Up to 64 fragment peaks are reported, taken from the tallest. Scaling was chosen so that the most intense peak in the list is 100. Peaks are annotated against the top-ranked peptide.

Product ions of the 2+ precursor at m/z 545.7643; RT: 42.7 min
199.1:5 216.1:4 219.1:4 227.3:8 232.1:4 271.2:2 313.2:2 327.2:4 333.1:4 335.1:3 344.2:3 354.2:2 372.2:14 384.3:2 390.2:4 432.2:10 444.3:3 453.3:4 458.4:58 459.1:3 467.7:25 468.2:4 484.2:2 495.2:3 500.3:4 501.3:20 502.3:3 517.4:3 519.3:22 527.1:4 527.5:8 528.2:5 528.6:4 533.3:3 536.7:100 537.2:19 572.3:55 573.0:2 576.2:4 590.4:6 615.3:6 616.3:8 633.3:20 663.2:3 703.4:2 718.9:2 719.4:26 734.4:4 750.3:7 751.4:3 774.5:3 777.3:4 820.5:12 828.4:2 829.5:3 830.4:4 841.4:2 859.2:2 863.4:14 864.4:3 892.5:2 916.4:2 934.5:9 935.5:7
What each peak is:
536.7,p-H2O++
458.4,y4
572.3,y5
719.4,y6
467.7,y8++
519.3,b5
501.3,b5-H2O
633.3,b6
372.2,b4
820.5,y7
934.5,y8
616.3,b6-NH3
615.3,b6-H2O
232.1,y2
354.2,b4-H2O
271.2,b3
841.4,b8-H2O
Top candidate: GVNTFNPEGR (confident, 99%)
Molecular formula: C46H71N15O16 | Explained intensity: 65% | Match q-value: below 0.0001 | Source protein: Proteasome alpha-type subunits domain-containing protein (AB1Y20_022179, A0AB34JFF4) | Position in protein: 11-20 | Species: Prymnesium parvum | Measured neutral mass: 1089.514 Da

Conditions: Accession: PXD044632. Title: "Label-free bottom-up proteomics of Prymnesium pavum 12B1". This sample is of Prymnesium parvum origin. Sample details: strain: 12B1; material: lyophilized cell pellet; extract: tryptic peptides (urea/SDS lysate). Protease: trypsin. Mass spectrometer Orbitrap Fusion, fragmentation CID. Expect fragment mass errors of up to 0.5 m/z.